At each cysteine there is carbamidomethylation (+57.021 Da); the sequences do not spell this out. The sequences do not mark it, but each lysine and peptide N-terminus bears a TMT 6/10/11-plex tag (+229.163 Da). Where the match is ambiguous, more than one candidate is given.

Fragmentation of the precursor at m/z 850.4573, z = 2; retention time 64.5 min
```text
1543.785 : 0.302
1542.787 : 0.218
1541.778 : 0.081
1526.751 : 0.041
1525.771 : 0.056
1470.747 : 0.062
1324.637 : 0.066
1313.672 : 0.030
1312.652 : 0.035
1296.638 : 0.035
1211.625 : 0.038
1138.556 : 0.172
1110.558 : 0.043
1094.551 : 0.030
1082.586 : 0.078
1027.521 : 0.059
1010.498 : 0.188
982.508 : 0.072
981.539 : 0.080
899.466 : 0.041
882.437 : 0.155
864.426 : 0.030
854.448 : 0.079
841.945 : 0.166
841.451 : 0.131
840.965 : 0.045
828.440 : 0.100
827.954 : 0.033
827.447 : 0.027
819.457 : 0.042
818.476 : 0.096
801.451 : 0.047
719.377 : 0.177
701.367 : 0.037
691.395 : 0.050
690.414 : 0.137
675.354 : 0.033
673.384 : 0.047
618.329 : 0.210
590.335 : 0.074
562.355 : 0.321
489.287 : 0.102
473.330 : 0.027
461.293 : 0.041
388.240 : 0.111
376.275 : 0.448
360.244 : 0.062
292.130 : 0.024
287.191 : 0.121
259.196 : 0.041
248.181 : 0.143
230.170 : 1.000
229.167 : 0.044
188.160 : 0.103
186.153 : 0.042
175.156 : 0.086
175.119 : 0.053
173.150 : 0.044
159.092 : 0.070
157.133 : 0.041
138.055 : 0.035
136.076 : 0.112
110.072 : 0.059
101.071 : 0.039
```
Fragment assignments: y1 +K 376.275 | y2 +W 562.355 | y3 +Q 690.414 | y4 +Q 818.476 | y5 +Y 981.539 | y6 +T 1082.586 | y7 +E 1211.625 | b1 +G 287.191 | b2 +T 388.240 | b3 +T 489.287 | b4 +E 618.329 | b5 +T 719.377 | b6 +Y 882.437 | b7 +Q 1010.498 | b8 +Q 1138.556 | b9 +W 1324.637 | y3-NH3 673.384 | y4-NH3 801.451 | b5-H2O 701.367 | b6-H2O 864.426 | a1 259.196 | a2 360.244 | a3 461.293 | a4 590.335 | a6 854.448 | a7 982.508 | a8 1110.558 | a9 1296.638 | prec-H2O²⁺ 841.451 | prec-NH3²⁺ 841.945 | internal YQ 292.130 | immonium Q 101.071 | immonium Y 136.076 | immonium W 159.092 | cleaved tag 230.170
Call: GTTETYQQWK (prob. 99%)
Molecular formula: C71[13C]8H120N16[15N]2O23
Mass error: +1.0 ppm
Taxon: Bos taurus

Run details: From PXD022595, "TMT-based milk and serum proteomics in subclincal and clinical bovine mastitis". The sample was sourced from Bos taurus. The sample: material: serum. Proteins were subjected to digestion with trypsin. MS instrument: Q Exactive.